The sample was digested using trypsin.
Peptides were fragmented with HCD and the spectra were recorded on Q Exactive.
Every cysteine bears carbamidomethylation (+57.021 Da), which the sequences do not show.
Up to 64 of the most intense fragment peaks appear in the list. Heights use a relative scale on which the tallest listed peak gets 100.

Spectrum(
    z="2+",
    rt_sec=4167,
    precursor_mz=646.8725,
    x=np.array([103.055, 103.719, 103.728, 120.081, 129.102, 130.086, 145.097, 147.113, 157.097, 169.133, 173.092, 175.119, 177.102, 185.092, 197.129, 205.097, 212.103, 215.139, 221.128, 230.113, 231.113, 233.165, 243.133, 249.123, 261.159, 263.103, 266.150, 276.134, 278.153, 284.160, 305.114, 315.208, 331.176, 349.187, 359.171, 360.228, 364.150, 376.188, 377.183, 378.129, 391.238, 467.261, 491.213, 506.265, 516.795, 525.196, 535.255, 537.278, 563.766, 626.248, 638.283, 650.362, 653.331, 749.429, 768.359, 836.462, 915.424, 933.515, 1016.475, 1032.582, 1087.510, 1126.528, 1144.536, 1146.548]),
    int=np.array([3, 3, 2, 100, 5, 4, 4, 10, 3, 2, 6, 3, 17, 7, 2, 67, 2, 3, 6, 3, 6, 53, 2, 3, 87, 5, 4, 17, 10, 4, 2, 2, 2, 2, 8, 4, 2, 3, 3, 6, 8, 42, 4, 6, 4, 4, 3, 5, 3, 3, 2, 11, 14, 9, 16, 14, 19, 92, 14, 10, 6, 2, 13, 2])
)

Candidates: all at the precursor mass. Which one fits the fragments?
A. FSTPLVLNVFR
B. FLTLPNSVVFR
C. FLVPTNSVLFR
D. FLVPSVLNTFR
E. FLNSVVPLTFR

Option D: FLVPSVLNTFR. Looking at matched b and y ions, we get 1 for A, 4 for B, 8 for C, 11 for D and 4 for E.

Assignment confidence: high, 99%
Assignments: imm F = 120.081, y8 = 933.515, b2 = 261.159, a2 = 233.165, y8++ = 467.261, y7 = 836.462, y5 = 650.362, y9 = 1032.582, y6 = 749.429, int(PS) = 185.092, int(TF-H2O) = 231.113, int(TF-CO) = 221.128, y4 = 537.278, int(VPS) = 284.160, y9++ = 516.795, int(VPS-H2O) = 266.150, b3 = 360.228, int(PS-CO) = 157.097, y1 = 175.119, int(TF) = 249.123, int(VP) = 197.129, int(VP-CO) = 169.133
Likely interfering peptide: FGATFDFDLMK, charge 2, m/z 646.31; its peaks: y1 = 147.113, b2 = 205.097, b3 = 276.134, y2 = 278.153, b4 = 377.183, y3 = 391.238, y4 = 506.265, y5 = 653.331, y6 = 768.359, y7 = 915.424, y8 = 1016.475, y9 = 1087.510, y10 = 1144.536